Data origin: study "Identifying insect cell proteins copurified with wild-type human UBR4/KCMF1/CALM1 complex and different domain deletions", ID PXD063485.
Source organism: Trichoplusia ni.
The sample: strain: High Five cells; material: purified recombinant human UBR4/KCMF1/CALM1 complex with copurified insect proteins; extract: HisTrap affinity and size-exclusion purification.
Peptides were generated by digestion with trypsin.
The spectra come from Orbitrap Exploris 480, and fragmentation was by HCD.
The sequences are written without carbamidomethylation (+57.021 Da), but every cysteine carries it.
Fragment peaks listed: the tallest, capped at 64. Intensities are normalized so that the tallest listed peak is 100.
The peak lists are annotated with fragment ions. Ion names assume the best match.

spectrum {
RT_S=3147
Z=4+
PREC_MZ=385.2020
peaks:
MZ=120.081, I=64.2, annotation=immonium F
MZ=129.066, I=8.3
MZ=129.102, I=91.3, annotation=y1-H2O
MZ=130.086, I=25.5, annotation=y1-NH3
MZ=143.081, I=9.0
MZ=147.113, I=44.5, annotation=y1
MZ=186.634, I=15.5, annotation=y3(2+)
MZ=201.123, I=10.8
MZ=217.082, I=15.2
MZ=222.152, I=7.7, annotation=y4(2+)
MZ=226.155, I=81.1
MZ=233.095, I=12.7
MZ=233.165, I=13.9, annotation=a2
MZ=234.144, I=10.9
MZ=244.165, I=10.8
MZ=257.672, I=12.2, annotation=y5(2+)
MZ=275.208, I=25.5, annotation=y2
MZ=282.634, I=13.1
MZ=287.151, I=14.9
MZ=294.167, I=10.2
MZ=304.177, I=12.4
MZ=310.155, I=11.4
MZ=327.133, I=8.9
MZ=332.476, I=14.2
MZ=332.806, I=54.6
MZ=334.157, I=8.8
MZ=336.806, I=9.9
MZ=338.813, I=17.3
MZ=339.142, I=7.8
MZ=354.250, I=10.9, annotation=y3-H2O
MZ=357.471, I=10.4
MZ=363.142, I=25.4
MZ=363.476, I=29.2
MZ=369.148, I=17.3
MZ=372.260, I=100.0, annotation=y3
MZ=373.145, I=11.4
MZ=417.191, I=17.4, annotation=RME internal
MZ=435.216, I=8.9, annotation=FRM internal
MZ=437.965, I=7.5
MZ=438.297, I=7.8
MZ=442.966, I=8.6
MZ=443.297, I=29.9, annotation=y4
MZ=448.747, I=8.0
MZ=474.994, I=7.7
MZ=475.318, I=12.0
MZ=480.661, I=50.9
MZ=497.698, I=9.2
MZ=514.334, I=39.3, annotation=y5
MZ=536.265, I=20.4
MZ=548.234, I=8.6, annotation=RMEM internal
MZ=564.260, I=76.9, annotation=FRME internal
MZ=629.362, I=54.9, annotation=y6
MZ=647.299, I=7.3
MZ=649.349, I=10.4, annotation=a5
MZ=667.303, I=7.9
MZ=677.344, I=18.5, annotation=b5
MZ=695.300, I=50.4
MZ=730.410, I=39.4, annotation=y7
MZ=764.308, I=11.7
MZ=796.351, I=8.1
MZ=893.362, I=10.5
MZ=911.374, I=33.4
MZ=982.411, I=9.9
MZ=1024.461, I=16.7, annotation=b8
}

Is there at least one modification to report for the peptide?
No, none to report.

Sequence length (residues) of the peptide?
A total of 13 residues.

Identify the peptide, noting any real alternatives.
LFRMEMTDAAPKK 0.99

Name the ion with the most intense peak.
m/z 372.260, ion y3, the last 3 residues (PKK), charge 1+.

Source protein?
Dihydrolipoyllysine-residue succinyltransferase component of 2-oxoglutarate dehydrogenase complex, mitochondrial (LOC113492358, A0A7E5VBH2), residues 137 to 149.

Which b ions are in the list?
b5 and b8.